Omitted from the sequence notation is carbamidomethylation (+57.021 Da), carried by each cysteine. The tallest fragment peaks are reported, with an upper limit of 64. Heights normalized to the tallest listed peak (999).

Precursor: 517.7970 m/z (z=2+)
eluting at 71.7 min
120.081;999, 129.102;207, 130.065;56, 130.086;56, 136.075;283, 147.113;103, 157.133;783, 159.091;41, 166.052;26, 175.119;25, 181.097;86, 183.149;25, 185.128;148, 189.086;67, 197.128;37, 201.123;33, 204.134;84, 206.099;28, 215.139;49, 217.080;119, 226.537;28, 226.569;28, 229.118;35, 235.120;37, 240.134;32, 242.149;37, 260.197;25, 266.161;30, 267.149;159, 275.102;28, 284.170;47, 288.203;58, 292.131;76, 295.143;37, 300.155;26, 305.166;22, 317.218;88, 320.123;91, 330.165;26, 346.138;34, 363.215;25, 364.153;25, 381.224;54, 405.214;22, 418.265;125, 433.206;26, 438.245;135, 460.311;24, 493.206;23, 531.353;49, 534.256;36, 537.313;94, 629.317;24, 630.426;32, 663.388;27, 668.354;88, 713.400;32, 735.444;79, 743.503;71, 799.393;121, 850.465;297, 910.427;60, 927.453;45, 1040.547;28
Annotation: 120.08 (imm F); 129.10 (y1-H2O+); 130.09 (y1-NH3+); 147.11 (y1+); 157.13 (a2+); 185.13 (b2+); 197.13 (IT-H2O internal); 201.12 (ID-CO internal); 204.13 (y2+); 215.14 (IT internal); 229.12 (ID internal); 300.16 (b3+); 317.22 (y3+); 320.12 (DGF internal); 418.27 (y4+); 433.21 (IDGF internal); 531.35 (y5+); 735.44 (y7+); 850.47 (y8+)
Match: AIDGFITLGK - very high, 99%
Modifications: none
Chemical formula: C48H79N11O14
Theoretical neutral mass: 1033.5808 Da
Mass error: -1.3 ppm
Bond coverage: 7 of 9
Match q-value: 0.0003
Order not shown by the fragments: A1-I2, G4-F5
Probably mixed in: FFSEIQMMVGPHK, 3+, precursor 517.59. Ions: 284.17 (y2+); 295.14 (b2+); 381.22 (y3+); 438.25 (y4+); 537.31 (y5+); 668.35 (y6+); 799.39 (y7+); 927.45 (y8+)

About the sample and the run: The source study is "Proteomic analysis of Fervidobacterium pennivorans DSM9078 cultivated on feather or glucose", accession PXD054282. Source species: Fervidobacterium pennivorans DSM 9078. Recorded for this sample: strain: DSM 9078; genome: CP003260. Proteolysis was carried out with trypsin. Acquisition was done on Orbitrap Exploris 480.